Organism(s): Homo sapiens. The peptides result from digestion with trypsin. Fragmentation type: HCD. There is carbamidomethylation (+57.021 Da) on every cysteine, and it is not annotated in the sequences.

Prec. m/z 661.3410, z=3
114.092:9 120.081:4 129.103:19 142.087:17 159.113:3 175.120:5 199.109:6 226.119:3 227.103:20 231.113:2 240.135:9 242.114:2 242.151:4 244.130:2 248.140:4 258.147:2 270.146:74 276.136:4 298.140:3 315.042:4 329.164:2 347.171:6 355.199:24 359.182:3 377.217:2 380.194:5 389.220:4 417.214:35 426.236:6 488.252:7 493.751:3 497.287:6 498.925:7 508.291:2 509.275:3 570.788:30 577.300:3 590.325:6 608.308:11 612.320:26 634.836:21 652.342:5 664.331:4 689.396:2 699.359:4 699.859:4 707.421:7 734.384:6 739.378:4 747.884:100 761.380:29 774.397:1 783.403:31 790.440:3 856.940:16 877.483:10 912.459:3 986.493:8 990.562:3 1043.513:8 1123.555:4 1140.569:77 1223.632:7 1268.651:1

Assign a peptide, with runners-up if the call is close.
(ac)-VQFAPEKPGPQPSAETTR
Estimated confidence: high, 99%

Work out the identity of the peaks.
747.884,y(14)(2+)
1140.569,y(11)
270.146,b(2)
417.214,b(3)
783.403,y(15)(2+)
570.788,y(11)(2+)
761.380,y(7)
355.199,internal PEK
634.836,y(12)(2+)
227.103,internal PE
142.087,b(1)
856.940,y(16)(2+)
114.092,a(1)
240.135,internal EK-H2O
1043.513,y(10)
986.493,y(9)
488.252,b(4)
347.171,internal QFA
426.236,internal APEK
199.109,internal PE-CO
175.120,y(1)
380.194,internal PGPQ
276.136,internal QF
120.081,Imm-F
248.140,internal QF-CO
389.220,a(3)
699.859,y(13)(2+) 13C
699.359,y(13)(2+)
664.331,y(6)
739.378,y(14)-NH3(2+)
242.151,a(2)
509.275,internal PEKPG
226.119,internal PQ
912.459,y(17)-NH3(2+)
298.140,internal APE
577.300,y(5)
493.751,y(9)(2+)
258.147,internal EK
377.217,y(3)
774.397,y(15)-H2O(2+)

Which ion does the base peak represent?
Assignment for m/z 747.884: y(14)(2+), i.e. the last 14 residues (PEKPGPQPSAETTR), charge 2+.

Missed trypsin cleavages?
Missed cleavages: none.

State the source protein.
Beta-arrestin-2 (ARRB2, P32121), residues 172 to 189.

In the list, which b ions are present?
b1, b2, b3 and b4.